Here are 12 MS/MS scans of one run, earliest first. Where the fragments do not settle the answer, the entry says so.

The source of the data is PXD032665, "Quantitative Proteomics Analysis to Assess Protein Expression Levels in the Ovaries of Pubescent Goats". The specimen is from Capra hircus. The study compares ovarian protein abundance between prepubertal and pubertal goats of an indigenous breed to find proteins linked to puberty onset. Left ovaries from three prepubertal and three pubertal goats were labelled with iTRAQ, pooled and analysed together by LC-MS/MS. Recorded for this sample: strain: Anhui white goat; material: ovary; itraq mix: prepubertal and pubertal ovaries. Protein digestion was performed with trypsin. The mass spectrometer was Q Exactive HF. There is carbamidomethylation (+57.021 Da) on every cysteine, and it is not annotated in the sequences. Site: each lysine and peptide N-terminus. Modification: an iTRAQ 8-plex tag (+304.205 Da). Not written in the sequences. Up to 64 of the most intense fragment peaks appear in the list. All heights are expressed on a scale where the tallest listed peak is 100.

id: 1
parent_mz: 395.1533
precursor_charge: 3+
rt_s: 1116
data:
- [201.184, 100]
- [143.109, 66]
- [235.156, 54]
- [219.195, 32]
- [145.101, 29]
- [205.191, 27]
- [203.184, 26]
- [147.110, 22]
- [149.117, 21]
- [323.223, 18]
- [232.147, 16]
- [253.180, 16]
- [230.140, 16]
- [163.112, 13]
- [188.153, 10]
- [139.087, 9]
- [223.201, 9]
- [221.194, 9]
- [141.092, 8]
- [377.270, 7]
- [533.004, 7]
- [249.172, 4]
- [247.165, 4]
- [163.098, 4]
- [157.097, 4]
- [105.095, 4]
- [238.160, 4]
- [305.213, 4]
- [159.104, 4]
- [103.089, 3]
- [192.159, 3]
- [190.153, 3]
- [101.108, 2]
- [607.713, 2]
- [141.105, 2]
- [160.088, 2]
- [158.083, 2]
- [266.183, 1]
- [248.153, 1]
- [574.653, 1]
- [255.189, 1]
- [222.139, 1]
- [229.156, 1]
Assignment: not identified

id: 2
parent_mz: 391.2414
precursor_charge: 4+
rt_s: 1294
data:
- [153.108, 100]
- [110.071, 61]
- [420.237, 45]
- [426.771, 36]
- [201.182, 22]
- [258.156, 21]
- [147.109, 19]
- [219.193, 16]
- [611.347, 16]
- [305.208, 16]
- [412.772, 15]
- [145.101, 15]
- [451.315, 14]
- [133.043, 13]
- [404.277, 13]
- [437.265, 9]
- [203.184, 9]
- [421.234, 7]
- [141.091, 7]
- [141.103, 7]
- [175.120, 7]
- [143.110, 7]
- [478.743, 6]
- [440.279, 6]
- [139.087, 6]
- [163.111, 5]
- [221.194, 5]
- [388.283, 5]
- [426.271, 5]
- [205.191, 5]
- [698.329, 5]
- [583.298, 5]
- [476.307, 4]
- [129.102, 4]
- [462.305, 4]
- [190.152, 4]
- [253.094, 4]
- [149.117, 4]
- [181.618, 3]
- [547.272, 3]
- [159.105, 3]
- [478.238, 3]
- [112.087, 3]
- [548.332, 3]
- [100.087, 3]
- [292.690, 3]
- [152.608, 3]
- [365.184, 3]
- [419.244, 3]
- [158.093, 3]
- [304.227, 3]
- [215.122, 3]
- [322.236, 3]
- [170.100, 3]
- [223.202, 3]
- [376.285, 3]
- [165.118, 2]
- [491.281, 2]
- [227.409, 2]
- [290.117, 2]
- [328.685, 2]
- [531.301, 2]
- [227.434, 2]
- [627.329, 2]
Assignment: no reliable match

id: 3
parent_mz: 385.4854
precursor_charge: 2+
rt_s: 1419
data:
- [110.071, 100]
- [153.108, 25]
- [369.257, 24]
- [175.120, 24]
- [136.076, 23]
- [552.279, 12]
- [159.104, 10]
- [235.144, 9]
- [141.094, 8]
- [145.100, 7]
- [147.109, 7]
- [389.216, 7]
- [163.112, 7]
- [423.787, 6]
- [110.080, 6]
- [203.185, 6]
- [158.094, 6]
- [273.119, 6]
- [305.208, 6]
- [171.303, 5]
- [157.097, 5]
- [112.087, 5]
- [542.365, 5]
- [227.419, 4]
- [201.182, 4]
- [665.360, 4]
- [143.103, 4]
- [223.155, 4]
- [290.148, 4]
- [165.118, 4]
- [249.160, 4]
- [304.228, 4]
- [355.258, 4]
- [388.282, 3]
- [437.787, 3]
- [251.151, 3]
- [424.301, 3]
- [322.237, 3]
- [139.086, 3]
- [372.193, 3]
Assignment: unassigned

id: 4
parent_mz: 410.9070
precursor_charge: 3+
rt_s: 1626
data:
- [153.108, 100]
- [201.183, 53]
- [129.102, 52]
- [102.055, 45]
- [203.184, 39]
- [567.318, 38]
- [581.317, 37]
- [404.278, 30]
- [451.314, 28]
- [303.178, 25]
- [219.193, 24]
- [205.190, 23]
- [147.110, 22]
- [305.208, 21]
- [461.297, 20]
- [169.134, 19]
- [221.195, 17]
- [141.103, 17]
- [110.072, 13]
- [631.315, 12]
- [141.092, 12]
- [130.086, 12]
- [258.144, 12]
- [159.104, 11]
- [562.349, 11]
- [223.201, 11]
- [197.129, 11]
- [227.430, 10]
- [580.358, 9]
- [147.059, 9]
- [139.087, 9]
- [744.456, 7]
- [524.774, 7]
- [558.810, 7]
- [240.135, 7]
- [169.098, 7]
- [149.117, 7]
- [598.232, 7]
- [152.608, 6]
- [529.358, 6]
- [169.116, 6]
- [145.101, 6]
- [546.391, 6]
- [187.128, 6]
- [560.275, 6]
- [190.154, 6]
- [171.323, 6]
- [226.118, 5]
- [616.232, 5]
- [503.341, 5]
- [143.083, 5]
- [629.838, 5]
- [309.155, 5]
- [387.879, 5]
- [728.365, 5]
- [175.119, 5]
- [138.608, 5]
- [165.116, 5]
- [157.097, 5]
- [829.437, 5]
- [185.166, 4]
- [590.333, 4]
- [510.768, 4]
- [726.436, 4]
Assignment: unassigned

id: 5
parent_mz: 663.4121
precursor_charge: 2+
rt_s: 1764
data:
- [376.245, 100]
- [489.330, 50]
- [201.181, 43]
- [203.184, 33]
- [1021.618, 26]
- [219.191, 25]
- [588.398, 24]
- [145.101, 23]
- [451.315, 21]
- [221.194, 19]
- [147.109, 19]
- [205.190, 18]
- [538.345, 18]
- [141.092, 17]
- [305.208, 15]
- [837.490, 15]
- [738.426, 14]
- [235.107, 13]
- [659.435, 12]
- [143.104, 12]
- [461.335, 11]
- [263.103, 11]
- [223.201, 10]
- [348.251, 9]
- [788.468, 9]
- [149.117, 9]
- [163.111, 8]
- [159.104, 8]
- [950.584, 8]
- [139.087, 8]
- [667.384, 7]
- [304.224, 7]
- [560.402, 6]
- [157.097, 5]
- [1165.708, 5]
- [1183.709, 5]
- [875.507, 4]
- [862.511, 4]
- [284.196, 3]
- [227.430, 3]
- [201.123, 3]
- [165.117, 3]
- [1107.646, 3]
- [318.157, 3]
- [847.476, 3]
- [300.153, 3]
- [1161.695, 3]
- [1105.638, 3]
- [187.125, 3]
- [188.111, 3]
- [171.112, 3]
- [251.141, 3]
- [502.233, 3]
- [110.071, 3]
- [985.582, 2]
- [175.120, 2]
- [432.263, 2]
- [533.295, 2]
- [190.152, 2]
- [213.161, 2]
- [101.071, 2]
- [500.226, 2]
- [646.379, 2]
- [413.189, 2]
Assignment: AIVAESK
Reliability: probable
Other contenders: -
Theoretical neutral mass: 1324.8176 Da
Error: -6.0 ppm
Bonds covered: 6 of 6
Annotated peaks: 171.112 int(VA) | 284.196 int(IVA) | 300.153 int(VAE) | 305.208 intact tag | 348.251 a(1) | 376.245 b(1) | 451.315 y(1) | 461.335 a(2) | 489.330 b(2) | 538.345 y(2) | 560.402 a(3) | 588.398 b(3) | 659.435 b(4) | 667.384 y(3) | 738.426 y(4) | 788.468 b(5) | 837.490 y(5) | 875.507 b(6) | 950.584 y(6)

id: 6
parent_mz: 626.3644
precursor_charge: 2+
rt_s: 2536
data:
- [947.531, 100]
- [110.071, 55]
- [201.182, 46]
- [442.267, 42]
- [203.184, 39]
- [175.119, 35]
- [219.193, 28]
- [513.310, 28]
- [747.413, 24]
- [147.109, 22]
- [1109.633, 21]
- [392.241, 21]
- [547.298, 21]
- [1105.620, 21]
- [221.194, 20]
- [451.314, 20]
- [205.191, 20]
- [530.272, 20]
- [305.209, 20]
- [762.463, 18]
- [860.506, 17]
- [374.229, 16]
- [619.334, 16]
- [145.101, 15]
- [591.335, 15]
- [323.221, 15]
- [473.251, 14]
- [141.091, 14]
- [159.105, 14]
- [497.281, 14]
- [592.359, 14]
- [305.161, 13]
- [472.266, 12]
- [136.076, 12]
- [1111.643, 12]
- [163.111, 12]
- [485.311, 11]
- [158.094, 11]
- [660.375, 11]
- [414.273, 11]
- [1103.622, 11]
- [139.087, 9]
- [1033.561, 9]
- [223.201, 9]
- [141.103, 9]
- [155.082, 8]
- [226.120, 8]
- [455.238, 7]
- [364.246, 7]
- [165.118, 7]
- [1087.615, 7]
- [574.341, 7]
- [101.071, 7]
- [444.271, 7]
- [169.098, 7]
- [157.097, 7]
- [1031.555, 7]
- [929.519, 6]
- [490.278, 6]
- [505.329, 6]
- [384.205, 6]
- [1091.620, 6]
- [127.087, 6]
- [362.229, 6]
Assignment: SLSLGPAFR
Reliability: probable
Other contenders: -
Theoretical neutral mass: 1250.7290 Da
Error: -11.8 ppm
Bonds covered: 6 of 8
Annotated peaks: 158.094 y(1)-NH3 | 175.119 y(1) | 226.120 int(GPA) | 305.161 y(2)-NH3 | 364.246 a(1) | 392.241 b(1) | 472.266 y(4)-H2O | 473.251 y(4)-NH3 | 490.278 y(4) | 505.329 b(2) | 530.272 y(5)-NH3 | 547.298 y(5) | 574.341 b(3)-H2O | 592.359 b(3) | 660.375 y(6) | 747.413 y(7) | 762.463 b(5) | 860.506 y(8)

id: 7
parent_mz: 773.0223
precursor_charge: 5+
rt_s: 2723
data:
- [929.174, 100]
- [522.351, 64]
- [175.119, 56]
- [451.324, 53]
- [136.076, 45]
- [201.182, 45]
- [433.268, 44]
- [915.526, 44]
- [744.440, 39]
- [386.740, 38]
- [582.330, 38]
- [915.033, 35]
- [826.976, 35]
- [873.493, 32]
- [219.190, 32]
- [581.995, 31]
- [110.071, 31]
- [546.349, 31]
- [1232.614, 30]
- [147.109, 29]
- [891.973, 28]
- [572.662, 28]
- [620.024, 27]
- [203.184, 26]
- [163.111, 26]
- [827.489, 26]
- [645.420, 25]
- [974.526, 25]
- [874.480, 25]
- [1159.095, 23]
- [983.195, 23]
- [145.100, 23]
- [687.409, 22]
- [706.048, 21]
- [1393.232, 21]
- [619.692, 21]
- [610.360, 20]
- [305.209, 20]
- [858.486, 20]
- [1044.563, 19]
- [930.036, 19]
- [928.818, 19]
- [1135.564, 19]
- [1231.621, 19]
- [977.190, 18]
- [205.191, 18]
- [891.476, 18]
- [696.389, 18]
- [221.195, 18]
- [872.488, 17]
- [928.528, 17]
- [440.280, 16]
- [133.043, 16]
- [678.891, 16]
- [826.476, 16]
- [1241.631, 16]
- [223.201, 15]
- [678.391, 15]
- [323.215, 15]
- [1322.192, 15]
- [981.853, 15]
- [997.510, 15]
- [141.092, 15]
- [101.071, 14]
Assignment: QLVNTCINPDPEKRPDITYVYDVAK
Reliability: favoured
Other contenders: -
Annotated peaks: 101.071 immonium Q | 133.043 immonium C(cam) | 136.076 immonium Y | 305.209 intact tag | 433.268 b(1) | 451.324 y(1) | 522.351 y(2) | 546.349 b(2) | 581.995 y(12)+++ | 582.330 y(12)+++ isotope | 645.420 b(3) | 872.488 y(12)++

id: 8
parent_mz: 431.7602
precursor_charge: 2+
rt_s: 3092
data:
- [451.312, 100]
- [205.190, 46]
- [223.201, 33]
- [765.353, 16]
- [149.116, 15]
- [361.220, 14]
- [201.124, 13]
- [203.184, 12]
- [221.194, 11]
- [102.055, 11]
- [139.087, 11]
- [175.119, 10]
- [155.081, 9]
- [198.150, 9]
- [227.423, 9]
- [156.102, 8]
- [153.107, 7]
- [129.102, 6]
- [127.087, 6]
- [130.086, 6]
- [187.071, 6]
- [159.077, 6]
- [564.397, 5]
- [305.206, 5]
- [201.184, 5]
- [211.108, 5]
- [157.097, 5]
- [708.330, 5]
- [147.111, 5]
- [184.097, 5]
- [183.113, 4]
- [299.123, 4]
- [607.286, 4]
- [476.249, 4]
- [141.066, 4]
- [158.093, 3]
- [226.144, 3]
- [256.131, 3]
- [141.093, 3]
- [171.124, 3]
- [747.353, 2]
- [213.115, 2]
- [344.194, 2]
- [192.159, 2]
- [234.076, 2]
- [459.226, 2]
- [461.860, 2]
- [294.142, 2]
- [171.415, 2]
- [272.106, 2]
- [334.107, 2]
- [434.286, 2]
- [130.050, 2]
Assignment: unidentified

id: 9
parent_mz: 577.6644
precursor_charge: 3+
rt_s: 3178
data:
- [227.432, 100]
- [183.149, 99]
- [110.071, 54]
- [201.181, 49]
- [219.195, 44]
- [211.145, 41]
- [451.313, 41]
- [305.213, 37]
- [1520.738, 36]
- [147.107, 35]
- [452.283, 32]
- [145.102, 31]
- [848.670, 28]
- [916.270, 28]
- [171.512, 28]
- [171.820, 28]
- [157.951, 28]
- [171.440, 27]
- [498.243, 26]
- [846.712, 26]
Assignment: unassigned

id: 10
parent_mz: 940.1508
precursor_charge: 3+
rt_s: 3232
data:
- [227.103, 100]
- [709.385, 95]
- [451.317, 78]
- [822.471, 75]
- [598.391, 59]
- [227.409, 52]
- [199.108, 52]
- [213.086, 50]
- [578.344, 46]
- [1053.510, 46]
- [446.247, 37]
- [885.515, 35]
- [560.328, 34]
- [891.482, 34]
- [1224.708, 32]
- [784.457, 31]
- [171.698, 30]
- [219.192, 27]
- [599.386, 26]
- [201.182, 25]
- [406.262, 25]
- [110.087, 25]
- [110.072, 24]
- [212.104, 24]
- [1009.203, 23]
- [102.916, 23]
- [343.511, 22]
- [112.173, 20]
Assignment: TATMLCAASGNPDPEITWFK
Reliability: probable
Other contenders: -
Theoretical neutral mass: 2817.4291 Da
Error: +0.5 ppm
Bonds covered: 9 of 19
Annotated peaks: 199.108 int(PE-CO) | 212.104 int(NP) | 213.086 int(PD) | 227.103 int(PE) | 406.262 b(1) | 451.317 y(1) | 560.328 b(3)-H2O | 578.344 b(3) | 598.391 y(2) | 709.385 b(4) | 784.457 y(3) | 822.471 b(5) | 885.515 y(4) | 1224.708 y(7)

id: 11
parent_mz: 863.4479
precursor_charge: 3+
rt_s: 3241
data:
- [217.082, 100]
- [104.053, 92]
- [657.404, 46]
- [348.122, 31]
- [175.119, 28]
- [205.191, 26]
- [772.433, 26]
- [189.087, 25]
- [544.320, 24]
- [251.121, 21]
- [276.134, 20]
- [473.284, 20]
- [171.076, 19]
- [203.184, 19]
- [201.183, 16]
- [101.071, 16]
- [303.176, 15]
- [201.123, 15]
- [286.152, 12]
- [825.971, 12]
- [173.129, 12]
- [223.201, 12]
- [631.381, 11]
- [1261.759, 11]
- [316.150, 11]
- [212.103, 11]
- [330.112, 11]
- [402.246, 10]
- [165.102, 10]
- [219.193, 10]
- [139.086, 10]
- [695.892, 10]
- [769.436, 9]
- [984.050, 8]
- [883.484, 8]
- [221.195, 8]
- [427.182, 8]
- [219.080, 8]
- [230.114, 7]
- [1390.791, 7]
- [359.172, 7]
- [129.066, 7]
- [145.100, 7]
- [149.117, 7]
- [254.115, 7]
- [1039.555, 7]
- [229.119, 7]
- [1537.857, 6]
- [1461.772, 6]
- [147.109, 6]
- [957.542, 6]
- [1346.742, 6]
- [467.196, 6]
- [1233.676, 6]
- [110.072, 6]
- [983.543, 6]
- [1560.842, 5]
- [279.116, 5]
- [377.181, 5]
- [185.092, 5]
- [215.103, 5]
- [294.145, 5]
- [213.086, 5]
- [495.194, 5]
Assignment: no confident match

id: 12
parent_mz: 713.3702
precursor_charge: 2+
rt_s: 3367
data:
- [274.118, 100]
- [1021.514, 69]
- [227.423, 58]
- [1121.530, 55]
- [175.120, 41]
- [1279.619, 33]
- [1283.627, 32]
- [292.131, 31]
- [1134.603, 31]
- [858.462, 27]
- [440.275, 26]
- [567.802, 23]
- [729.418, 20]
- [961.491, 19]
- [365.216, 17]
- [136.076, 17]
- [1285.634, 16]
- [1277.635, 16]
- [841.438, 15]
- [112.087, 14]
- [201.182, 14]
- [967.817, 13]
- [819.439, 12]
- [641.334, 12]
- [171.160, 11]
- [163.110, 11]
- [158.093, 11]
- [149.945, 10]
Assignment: not identified